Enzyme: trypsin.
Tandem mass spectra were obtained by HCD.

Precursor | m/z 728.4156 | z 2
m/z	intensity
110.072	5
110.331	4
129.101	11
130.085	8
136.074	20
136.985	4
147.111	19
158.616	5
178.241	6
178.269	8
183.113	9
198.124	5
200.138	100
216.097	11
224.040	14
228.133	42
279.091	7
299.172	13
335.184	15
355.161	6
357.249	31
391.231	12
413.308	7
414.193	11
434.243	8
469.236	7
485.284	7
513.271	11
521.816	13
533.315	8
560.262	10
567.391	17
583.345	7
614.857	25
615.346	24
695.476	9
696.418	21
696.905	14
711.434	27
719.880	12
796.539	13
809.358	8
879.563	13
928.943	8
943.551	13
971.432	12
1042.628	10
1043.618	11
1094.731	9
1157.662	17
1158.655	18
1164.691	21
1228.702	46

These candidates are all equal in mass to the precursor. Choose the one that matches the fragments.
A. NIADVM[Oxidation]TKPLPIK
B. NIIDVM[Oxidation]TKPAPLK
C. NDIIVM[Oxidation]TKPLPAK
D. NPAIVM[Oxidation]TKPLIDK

Answer: A (NIADVM[Oxidation]TKPLPIK). How many b and y ions does each candidate match? 15 for A, 5 for B, 1 for C and 1 for D.

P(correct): 0.99
Fragment matches: y1 147.111; y3 357.249; y5 567.391; y6 695.476; y7 796.539; y8 943.551; y9 1042.628; y9^2 521.816; y10 1157.662; y11 1228.702; y11^2 614.857; b2 228.133; b3 299.172; b4 414.193; b5 513.271; y1-18 129.101; y1-17 130.085; y8-64 879.563; y11-64 1164.691; a2 200.138; precursor-64^2 696.418